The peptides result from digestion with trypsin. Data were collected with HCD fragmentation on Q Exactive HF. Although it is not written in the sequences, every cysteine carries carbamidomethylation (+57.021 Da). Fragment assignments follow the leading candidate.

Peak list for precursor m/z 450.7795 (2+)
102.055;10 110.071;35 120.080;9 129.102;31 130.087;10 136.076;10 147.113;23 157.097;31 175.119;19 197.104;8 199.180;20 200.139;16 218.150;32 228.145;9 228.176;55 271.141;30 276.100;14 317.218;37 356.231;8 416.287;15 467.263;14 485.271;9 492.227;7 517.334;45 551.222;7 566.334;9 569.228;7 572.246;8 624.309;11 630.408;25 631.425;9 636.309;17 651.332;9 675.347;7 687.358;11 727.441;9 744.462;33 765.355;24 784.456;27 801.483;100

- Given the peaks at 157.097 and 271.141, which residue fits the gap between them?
  The difference is 114.044, which corresponds to asparagine (N), residue mass 114.043.

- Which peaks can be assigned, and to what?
  y1 (147.113) | y2 (218.150) | y3 (317.218) | y4 (416.287) | y5 (517.334) | y7 (744.462) | y8 (801.483) | b2 (157.097) | b3 (271.141) | b5 (485.271) | y1-NH3 (130.087) | y2-H2O (200.139) | y7-NH3 (727.441) | y8-NH3 (784.456) | b5-H2O (467.263) | b6-H2O (566.334) | a2 (129.102)

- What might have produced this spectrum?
  VGNLTVVAK
How sure: 0.99
Other possibilities: none found

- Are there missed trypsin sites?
  It has none.

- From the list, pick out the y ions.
  y1, y2, y3, y4, y5, y7 and y8.